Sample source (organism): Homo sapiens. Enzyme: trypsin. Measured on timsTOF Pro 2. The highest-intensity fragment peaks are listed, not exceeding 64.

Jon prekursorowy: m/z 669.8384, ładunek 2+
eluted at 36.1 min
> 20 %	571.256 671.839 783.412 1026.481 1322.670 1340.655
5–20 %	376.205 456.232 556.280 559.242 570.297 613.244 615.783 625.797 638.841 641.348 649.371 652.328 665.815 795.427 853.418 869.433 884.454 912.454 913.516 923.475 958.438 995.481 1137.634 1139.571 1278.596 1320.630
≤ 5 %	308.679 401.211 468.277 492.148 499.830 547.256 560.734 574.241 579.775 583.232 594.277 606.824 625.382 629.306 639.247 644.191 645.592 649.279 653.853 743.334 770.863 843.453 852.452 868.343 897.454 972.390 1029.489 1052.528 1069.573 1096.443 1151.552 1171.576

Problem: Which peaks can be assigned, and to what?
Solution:
* 456.232 = y4
* 571.256 = y5
* 783.412 = y7
* 912.454 = y8
* 1026.481 = y9
* 1139.571 = y10
* 570.297 = y10++
* 556.280 = b5
* 652.328 = b6-NH3

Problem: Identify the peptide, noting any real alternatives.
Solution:
- AQLNELVN(deam)SHGR (very high)

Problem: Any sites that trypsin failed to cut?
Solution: Zero missed sites.

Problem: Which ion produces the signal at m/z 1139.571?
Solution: That's y10 at m/z 1139.571, in other words the last 10 residues (LNELVNSHGR), charge 1+.

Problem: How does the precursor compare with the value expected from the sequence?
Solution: The expected m/z is 669.8417, making the error -4.9 ppm.